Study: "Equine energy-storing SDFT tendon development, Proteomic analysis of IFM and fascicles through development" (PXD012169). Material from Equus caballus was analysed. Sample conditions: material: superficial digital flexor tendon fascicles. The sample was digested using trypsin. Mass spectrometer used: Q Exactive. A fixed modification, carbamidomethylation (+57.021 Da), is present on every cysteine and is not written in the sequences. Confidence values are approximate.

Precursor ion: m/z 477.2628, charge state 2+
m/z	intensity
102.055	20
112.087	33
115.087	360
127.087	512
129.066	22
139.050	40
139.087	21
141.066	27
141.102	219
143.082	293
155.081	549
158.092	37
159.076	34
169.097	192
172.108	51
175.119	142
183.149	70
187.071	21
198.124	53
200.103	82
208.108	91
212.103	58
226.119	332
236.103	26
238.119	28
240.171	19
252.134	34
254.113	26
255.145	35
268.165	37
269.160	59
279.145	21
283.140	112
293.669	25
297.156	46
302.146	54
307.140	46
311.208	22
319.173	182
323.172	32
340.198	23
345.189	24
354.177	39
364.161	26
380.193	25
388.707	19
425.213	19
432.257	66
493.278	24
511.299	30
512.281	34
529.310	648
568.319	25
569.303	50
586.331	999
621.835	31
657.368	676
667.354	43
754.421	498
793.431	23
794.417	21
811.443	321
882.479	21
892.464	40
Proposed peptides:
1) AAGPAGPIGSR - secure
PTMs: none; Calculated mass: 952.5090 Da; Error: +2.1 ppm; Protein: Collagen type I alpha 2 chain (COL1A2, F6RTI8); Location: 597-607; Organism: Equus caballus; Cleavage: one end was not made by the enzyme
Ions assigned:
  112.087 immonium R-NH3
  115.087 a2+
  127.087 internal-GP-CO
  129.066 internal-AG
  141.102 internal-PA-CO
  143.082 b2+
  155.081 internal-GP
  158.092 y1-NH3+
  169.097 internal-PA
  172.108 a3+
  175.119 y1+
  200.103 b3+
  226.119 internal-AGP
  268.165 internal-GPI
  269.160 a4+
  279.145 b4-H2O+
  283.140 internal-GPAG
  293.669 y6++
  297.156 b4+
  302.146 y3-NH3+
  319.173 y3+
  323.172 internal-PAGP
  425.213 b6+
  432.257 y4+
  493.278 internal-PAGPIG
  511.299 y5-H2O+
  512.281 y5-NH3+
  529.310 y5+
  568.319 y6-H2O+
  569.303 y6-NH3+
  586.331 y6+
  657.368 y7+
  754.421 y8+
  793.431 y9-H2O+
  794.417 y9-NH3+
  811.443 y9+
  882.479 y10+